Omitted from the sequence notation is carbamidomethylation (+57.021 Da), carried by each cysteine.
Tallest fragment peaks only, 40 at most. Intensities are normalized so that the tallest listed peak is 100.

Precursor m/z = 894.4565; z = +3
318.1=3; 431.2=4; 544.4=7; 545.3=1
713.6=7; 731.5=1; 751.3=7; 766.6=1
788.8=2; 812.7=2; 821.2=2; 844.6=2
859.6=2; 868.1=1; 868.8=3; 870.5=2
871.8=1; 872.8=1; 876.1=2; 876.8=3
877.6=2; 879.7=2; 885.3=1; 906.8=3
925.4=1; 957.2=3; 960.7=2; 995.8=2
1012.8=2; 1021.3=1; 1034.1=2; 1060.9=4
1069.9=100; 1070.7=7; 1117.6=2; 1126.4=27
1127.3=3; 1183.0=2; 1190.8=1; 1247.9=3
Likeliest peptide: DMAILPQTPEAPSGLTVHELVSYGR, 0.90
PTMs: none; Elemental formula: C118H189N31O38S; Precursor error: -2.0 ppm; Intensity explained: 70%; Bonds covered: 5 of 24; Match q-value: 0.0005; From protein: Iron(3+)-hydroxamate import ATP-binding protein FhuC (fhuC, P49938); Organism: Bacillus subtilis; Order not shown by the fragments: D1-A3, P6-Q7, P9-R25
Assignments: y17^2 906.8; y18^2 957.2; y20^2 1069.9; y20^3 713.6; y21^2 1126.4; y22^2 1183.0; b3 318.1; b4 431.2; b5 544.4; b5 13C 545.3

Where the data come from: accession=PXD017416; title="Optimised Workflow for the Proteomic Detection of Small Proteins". The sample was obtained from Bacillus subtilis subsp. subtilis str. 168. The sample: strain: 168 trp+; material: cells; extract: trypsin digest; method: LTQ Orbitrap Elite, CID. Peptides were generated by digestion with trypsin. Fragmentation was carried out by CID. Low-resolution MS/MS; allow 0.5 m/z on fragment masses.